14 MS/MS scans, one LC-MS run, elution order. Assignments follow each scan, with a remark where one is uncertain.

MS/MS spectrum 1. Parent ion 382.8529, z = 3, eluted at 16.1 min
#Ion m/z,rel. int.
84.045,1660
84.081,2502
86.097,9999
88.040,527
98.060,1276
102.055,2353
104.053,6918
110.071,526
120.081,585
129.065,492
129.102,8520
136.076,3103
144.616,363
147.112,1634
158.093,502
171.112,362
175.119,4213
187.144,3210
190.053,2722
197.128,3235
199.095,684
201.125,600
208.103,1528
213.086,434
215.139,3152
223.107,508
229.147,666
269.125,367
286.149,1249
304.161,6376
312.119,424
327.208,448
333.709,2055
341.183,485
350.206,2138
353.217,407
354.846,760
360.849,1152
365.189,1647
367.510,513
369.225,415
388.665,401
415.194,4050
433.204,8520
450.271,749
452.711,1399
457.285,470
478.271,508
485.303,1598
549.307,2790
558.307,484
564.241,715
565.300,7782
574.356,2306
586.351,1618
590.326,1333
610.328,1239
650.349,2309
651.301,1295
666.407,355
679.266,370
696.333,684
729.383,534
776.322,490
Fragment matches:
84.05 → E-H2O immonium
84.08 → K-NH3 immonium
86.10 → L/I immonium
88.04 → D immonium
102.06 → a1
104.05 → M immonium
158.09 → y1-NH3
175.12 → y1
208.10 → y3-H2O^2
213.09 → int(PD)
215.14 → a2
286.15 → y2-H2O
304.16 → y2
341.18 → int(KPD)
353.22 → b3-H2O
388.67 → y6^2
415.19 → y3-H2O
433.20 → y3
450.27 → b4-H2O
452.71 → y7^2
564.24 → y4
565.30 → b5-H2O
679.27 → y5
696.33 → b6-H2O
776.32 → y6
Best match: EIKPDMEER - 99%
Precursor mass error: -1.6 ppm
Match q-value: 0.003
Neutral mass: 1145.537 Da

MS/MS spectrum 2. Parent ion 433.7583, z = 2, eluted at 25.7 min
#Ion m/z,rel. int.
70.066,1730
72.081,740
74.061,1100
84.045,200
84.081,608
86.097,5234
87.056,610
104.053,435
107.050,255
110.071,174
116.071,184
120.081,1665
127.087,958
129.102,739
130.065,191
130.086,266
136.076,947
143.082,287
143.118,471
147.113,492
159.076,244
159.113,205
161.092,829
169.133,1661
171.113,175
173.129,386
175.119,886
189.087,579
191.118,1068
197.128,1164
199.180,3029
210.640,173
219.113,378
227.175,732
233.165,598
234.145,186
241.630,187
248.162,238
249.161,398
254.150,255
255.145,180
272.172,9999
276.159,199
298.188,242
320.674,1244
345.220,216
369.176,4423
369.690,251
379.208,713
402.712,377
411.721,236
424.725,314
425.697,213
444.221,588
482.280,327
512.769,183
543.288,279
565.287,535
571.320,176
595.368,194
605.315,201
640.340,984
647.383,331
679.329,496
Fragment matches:
70.07 → P immonium
72.08 → V immonium
86.10 → L/I immonium
169.13 → int(PV-CO)
175.12 → y1
197.13 → int(PV)
199.18 → a2
227.18 → b2
254.15 → int(PVG)
255.15 → y2-NH3
272.17 → y2
320.67 → y6^2
369.18 → int(PVGD)
444.22 → y4
543.29 → y5
640.34 → y6
Best match: LIPVGDPR - 70%
Neutral mass: 865.502 Da

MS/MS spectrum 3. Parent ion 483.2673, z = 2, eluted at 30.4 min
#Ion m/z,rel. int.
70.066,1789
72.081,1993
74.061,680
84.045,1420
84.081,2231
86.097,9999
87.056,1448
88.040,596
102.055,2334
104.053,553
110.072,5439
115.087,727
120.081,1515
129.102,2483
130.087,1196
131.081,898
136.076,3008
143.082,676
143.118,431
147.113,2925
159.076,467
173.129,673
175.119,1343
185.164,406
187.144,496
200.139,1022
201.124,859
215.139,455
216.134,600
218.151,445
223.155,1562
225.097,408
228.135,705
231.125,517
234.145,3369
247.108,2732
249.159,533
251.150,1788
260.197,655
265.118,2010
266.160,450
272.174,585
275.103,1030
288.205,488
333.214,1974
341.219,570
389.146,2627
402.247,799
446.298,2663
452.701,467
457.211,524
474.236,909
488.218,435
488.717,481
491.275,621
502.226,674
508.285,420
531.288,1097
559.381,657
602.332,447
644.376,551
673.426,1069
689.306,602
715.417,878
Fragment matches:
72.08 → V immonium
84.05 → E-H2O immonium
84.08 → K-NH3 immonium
86.10 → L/I immonium
87.06 → N immonium
102.06 → a1
129.10 → y1-H2O
130.09 → y1-NH3
136.08 → Y immonium
147.11 → y1
200.14 → int(NI-CO)
215.14 → y4-NH3^2
216.13 → y2-H2O
228.14 → int(NI)
234.15 → y2
265.12 → a2
275.10 → b2-H2O
333.21 → y3
341.22 → int(NIL)
389.15 → b3-H2O
446.30 → y4
502.23 → b4-H2O
559.38 → y5
673.43 → y6
Best match: EYNILVSK - 98%
Precursor mass error: -3.0 ppm
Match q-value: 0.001
Neutral mass: 964.520 Da

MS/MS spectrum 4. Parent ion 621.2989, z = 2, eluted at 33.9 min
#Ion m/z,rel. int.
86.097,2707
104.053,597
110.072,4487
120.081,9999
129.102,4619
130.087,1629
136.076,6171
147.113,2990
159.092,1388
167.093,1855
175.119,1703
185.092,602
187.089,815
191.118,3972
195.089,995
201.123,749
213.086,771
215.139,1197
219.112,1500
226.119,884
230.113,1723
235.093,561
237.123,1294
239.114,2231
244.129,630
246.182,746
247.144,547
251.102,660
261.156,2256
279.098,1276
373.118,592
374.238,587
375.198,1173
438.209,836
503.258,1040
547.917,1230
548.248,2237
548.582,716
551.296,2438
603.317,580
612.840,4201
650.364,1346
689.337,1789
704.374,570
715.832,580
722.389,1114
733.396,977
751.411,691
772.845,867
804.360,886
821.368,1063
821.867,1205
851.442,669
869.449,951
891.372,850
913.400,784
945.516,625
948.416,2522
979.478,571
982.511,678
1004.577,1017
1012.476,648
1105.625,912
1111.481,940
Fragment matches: no assignments
Best match: not identified
Neutral mass: 1240.583 Da

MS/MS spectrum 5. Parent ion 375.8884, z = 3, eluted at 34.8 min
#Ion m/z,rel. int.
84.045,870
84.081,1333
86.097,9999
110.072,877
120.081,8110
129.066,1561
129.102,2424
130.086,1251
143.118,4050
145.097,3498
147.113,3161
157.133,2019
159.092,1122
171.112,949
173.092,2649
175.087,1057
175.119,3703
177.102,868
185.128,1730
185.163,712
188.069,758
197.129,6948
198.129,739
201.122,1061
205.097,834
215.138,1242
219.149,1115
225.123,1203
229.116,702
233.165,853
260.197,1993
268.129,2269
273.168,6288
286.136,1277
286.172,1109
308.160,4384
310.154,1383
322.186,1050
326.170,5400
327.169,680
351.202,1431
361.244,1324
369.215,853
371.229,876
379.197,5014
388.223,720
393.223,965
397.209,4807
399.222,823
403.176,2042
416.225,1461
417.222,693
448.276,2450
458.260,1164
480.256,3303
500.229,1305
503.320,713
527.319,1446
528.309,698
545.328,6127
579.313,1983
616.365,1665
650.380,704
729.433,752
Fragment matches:
84.05 → E-H2O immonium
84.08 → K-NH3 immonium
86.10 → L/I immonium
129.10 → y1-H2O
130.09 → y1-NH3
147.11 → y1
171.11 → a2
260.20 → y2
369.22 → a4
379.20 → b4-H2O
397.21 → b4
616.37 → y5
Best match: TPTPINEILK - 65%
Neutral mass: 1124.643 Da
Looks chimeric with: MRDPFSAFR (3+), giving y1 175.12, y2 322.19, y3 393.22, b3 403.18, y4 480.26, b4 500.23

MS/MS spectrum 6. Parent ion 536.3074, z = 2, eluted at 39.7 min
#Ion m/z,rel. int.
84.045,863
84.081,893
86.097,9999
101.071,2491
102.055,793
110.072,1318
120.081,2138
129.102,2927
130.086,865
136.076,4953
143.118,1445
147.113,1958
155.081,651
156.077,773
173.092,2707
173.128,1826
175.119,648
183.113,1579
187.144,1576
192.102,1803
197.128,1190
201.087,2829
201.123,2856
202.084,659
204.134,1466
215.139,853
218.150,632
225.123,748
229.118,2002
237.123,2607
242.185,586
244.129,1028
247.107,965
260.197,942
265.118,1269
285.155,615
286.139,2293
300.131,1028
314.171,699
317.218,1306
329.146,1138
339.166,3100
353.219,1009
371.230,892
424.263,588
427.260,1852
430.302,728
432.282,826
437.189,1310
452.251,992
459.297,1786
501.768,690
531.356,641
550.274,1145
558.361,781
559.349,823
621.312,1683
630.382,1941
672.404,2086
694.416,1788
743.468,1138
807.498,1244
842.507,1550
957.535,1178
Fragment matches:
84.05 → E-H2O immonium
84.08 → K-NH3 immonium
86.10 → L/I immonium
101.07 → Q immonium
102.06 → E immonium
129.10 → y1-H2O
130.09 → y1-NH3
147.11 → y1
173.09 → a2
201.09 → b2
204.13 → y2
314.17 → int(LAE)
317.22 → y3
329.15 → b3
427.26 → y8-H2O^2
430.30 → y4
559.35 → y5
630.38 → y6
743.47 → y7
Best match: AEQLAEILGK - 99%
Precursor mass error: +2.9 ppm
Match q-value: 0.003
Neutral mass: 1070.600 Da
Looks chimeric with: LDGLNVAQLK (2+), giving b2 229.12, y2 260.20, b3 286.14, y5 558.36, y6 672.40, y8 842.51, y9 957.54

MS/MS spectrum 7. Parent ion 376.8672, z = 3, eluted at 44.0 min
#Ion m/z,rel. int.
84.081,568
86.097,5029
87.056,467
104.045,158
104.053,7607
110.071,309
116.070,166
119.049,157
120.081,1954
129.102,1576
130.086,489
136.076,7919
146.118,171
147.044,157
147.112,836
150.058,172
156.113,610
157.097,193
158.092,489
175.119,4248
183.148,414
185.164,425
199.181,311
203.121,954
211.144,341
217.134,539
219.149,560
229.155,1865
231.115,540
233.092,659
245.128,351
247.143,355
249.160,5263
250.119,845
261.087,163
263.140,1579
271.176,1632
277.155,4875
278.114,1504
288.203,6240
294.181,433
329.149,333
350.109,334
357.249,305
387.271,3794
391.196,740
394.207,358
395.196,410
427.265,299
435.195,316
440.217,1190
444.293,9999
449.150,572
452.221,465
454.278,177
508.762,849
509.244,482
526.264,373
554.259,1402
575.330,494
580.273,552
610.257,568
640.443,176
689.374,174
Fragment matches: no assignments
Best match: unassigned
Neutral mass: 1127.580 Da

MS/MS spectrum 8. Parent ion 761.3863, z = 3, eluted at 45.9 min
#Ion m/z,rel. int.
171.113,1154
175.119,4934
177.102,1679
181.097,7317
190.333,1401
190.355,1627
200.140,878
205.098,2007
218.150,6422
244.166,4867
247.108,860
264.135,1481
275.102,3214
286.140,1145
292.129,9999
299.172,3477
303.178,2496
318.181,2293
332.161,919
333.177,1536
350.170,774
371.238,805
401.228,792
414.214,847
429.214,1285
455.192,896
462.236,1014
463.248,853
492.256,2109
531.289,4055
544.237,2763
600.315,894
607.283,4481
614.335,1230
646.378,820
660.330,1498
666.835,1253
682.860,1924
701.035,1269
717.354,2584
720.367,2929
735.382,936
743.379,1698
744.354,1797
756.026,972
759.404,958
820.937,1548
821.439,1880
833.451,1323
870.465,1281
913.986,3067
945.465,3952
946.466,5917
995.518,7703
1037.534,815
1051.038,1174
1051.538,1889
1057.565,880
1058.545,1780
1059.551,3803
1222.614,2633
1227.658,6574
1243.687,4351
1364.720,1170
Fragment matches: no assignments
Best match: none found
Neutral mass: 2281.137 Da

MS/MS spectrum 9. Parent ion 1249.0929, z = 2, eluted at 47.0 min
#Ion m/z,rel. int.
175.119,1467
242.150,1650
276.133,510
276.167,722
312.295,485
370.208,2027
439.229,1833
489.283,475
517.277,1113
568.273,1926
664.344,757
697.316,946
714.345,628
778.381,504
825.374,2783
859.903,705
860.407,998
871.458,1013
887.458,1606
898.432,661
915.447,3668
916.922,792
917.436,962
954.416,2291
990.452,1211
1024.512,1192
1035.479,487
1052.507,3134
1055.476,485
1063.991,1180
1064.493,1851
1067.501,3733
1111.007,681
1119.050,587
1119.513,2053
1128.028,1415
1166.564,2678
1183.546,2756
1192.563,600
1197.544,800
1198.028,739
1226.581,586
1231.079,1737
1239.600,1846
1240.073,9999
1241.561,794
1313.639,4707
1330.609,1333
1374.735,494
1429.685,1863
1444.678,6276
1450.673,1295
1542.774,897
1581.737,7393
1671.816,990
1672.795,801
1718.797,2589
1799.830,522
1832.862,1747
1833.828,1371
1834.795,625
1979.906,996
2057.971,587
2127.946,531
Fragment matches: no assignments
Best match: no reliable match
Neutral mass: 2496.171 Da
Several fragments fit a peptide of similar m/z: LQQFFNHHMFVLEQEEYTR (2+), giving y1 175.12, b2 242.15, y2 276.17, b3 370.21, y3 439.23, b4 517.28, y4 568.27, b5 664.34, y5 697.32, y6 825.37, b7 915.45, y7 954.42, b8 1052.51, y8 1067.50, y9 1166.56, b9 1183.55, y10 1313.64, b10 1330.61, b11 1429.69, y11 1444.68, b12 1542.77, y12 1581.74, b13 1671.82, y13 1718.80, y15 1979.91

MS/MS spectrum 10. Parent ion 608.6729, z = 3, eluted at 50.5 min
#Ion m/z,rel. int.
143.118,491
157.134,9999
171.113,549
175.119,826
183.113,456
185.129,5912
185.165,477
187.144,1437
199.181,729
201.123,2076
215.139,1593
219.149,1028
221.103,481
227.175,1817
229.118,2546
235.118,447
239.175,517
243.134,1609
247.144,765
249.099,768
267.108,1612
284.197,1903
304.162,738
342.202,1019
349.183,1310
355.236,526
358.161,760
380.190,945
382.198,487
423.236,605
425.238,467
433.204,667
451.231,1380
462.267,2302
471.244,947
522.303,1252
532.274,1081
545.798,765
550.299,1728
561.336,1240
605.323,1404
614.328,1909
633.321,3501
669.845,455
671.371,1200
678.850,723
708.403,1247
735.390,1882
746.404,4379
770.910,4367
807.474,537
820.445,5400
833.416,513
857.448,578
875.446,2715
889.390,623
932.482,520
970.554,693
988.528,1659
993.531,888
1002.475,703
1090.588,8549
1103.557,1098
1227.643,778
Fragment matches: no assignments
Best match: not identified
Neutral mass: 1822.997 Da
Several fragments fit a peptide of similar m/z: LDLELTVEER (2+), giving y1 175.12, b2 229.12, y2 304.16, b3 342.20, y3 433.20, b4 471.24, y4 532.27, y5 633.32, y6 746.40, y7 875.45, y8 988.53, y9 1103.56

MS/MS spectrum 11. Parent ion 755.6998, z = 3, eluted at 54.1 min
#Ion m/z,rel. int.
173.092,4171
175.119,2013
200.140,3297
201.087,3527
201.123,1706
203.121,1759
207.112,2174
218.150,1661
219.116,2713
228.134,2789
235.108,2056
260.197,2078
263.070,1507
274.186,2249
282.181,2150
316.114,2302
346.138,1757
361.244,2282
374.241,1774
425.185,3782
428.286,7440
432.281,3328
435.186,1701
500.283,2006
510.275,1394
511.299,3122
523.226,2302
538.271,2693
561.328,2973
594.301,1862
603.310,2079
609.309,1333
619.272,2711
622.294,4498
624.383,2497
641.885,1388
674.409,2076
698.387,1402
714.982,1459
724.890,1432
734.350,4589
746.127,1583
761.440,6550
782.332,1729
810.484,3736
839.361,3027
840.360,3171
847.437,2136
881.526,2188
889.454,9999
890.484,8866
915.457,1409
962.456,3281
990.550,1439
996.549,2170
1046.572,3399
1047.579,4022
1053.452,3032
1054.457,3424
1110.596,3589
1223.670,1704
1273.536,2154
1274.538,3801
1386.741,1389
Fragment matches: no assignments
Best match: no peptide assigned
Neutral mass: 2264.078 Da

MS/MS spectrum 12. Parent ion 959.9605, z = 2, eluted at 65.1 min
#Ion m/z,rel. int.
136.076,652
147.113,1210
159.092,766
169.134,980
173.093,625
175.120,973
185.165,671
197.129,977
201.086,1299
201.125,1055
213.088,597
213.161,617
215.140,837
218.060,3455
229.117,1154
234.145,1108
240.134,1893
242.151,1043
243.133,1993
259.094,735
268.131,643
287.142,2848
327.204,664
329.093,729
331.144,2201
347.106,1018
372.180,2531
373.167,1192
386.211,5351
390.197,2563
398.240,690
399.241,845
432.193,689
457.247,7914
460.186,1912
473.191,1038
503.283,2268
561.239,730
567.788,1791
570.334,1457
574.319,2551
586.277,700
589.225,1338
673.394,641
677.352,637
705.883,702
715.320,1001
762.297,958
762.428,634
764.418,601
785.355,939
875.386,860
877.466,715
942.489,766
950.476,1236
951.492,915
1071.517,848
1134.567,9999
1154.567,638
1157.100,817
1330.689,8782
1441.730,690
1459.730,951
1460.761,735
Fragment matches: no assignments
Best match: unknown
Neutral mass: 1917.906 Da

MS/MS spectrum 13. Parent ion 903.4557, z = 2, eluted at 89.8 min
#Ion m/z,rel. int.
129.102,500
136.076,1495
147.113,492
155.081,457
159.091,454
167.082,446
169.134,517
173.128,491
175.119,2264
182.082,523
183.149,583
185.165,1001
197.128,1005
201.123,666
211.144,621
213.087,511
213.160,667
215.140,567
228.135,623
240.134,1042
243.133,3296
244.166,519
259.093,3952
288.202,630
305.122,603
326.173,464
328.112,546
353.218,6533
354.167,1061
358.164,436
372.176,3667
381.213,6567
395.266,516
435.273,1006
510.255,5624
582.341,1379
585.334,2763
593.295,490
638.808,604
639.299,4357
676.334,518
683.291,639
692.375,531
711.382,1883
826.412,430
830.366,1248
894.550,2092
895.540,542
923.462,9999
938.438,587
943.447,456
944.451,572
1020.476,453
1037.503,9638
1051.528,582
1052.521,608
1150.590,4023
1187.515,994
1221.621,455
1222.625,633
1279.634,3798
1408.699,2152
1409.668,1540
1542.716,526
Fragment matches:
175.12 → y1
185.17 → int(VI-CO)
213.09 → int(PD)
213.16 → int(VI)
215.14 → int(IE-CO)
228.14 → int(IN)
243.13 → int(IE)
259.09 → int(EE)
288.20 → y2
354.17 → int(IEE-H2O)
372.18 → int(IEE)
381.21 → b4-NH3
435.27 → y3
510.26 → b5-NH3
582.34 → y4
639.30 → b6-NH3
711.38 → y5
826.41 → y6
923.46 → y7
1020.48 → y8-NH3
1037.50 → y8
1150.59 → y9
1279.63 → y10
Best match: QGVIEEINPDEFFLR - 95%
Precursor mass error: -1.5 ppm
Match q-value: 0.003
Neutral mass: 1804.897 Da

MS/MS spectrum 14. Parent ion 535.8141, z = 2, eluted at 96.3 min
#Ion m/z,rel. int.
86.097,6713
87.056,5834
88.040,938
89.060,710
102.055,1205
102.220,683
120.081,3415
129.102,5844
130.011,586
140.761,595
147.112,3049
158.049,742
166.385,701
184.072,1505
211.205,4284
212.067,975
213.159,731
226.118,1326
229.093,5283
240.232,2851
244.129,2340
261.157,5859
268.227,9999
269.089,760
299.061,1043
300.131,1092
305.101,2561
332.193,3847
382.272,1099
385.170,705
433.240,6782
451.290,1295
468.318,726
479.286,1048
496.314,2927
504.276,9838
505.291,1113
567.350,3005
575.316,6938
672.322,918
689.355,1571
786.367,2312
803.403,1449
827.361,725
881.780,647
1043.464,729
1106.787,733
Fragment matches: no assignments
Best match: no peptide assigned
Neutral mass: 1069.614 Da

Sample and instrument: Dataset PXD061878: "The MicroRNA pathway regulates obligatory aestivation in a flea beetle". Source organism: Psylliodes chrysocephalus. Sample conditions: material: whole body, adult females (pool of 4). Proteins were subjected to digestion with trypsin. Instrument = Q Exactive; fragmentation = HCD.